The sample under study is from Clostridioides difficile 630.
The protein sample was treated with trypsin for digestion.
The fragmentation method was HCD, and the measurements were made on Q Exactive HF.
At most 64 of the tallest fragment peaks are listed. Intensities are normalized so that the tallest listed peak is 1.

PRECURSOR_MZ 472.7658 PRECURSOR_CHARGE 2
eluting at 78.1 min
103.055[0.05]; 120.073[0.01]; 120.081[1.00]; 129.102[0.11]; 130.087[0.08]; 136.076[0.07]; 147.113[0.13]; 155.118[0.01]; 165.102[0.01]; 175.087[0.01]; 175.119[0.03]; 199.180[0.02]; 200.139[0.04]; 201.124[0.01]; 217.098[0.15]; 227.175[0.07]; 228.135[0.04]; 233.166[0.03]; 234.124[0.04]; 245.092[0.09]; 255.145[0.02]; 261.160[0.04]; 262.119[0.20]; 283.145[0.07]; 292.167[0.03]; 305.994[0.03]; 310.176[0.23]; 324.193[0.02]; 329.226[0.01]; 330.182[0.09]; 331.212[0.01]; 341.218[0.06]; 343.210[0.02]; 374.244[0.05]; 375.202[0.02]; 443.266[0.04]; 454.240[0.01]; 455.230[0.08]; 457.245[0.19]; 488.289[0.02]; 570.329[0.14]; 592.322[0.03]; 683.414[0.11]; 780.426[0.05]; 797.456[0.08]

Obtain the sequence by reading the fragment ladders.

Given a precursor m/z of 472.7658 and a charge of 2+, the neutral mass equals 943.517 Da.

y series, read from the C-terminus, starting from water plus a proton (19.018):
y1 147.113: +128.095 = K
y2 310.176: +163.063 = Y
y3 457.245: +147.069 = F
y4 570.329: +113.084 = L/I
y5 683.414: +113.085 = L/I
y6 797.456: +114.042 = N
End of the y ladder to MH+: 147.07 = F

b-ion ladder, read starting at the N-terminus, from a single proton (1.007):
b2 262.119: +261.112 = a gap that may be F + N (this step gives no order)
b3 375.202: +113.083 = L/I
b4 488.289: +113.087 = L/I
End of the b ladder to MH+ - H2O: 438.22 = a gap (residues unknown)

The peptide matched here is FNILFYK; its mass is calculated as 943.517 Da. Telling L from I takes more than these masses.

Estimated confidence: 99%
Interpreted peaks:
m/z 120.081: F immonium
m/z 129.102: y1-18
m/z 130.087: y1-17
m/z 136.076: Y immonium
m/z 147.113: y1
m/z 199.180: int(IL-28)
m/z 200.139: int(NI-28)
m/z 227.175: int(IL)
m/z 228.135: int(NI)
m/z 233.166: int(LF-28)
m/z 234.124: a2
m/z 245.092: b2-17
m/z 261.160: int(LF)
m/z 262.119: b2
m/z 292.167: y2-18
m/z 310.176: y2
m/z 341.218: int(NIL)
m/z 374.244: int(ILF)
m/z 375.202: b3
m/z 457.245: y3
m/z 488.289: b4
m/z 570.329: y4
m/z 683.414: y5
m/z 780.426: y6-17
m/z 797.456: y6